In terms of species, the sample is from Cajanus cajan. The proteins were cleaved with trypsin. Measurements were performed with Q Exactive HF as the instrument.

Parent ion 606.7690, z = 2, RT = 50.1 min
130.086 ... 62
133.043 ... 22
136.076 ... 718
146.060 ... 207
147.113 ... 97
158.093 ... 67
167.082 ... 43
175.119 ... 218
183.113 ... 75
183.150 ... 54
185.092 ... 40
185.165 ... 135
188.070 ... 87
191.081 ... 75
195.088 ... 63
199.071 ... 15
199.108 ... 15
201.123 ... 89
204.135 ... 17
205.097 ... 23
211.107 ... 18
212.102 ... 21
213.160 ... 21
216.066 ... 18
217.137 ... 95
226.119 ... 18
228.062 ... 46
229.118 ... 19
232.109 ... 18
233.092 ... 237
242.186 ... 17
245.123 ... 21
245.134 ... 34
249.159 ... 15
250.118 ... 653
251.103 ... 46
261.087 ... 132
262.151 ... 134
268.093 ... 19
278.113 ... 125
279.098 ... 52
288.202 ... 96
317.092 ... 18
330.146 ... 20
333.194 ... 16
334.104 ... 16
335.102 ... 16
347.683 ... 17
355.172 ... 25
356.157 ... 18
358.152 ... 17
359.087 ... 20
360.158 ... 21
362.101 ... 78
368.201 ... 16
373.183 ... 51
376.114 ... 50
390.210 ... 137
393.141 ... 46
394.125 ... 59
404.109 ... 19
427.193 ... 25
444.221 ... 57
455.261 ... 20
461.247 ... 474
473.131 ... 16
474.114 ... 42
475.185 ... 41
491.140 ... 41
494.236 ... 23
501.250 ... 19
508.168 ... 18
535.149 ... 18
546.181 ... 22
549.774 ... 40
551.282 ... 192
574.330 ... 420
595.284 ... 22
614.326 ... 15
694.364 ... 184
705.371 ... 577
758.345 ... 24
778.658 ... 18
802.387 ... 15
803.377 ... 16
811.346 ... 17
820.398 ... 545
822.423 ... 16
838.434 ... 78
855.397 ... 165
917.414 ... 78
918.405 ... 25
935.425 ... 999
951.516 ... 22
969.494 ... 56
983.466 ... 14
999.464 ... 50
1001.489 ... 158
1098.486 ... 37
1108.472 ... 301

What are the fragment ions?
175.119: y1 +R; 262.151: y2 +S; 390.210: y3 +Q; 461.247: y4 +A; 574.330: y5 +L; 705.371: y6 +M; 820.398: y7 +D; 935.425: y8 +D; 1098.486: y9 +Y; 278.113: b2 +NY; 393.141: b3 +D; 508.168: b4 +D; 158.093: y1-NH3; 245.123: y2-NH3; 373.183: y3-NH3; 444.221: y4-NH3; 802.387: y7-H2O; 803.377: y7-NH3; 917.414: y8-H2O; 918.405: y8-NH3; 261.087: b2-NH3; 376.114: b3-NH3; 491.140: b4-NH3; 250.118: a2; 217.137: internal ML-CO; 245.134: internal ML; 251.103: internal YD-CO; 279.098: internal YD; 360.158: internal DML; 362.101: internal DDM; 394.125: internal YDD; 475.185: internal DDML; 136.076: Y immonium

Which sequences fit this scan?
NYDDMLAQSR
P(correct): 99%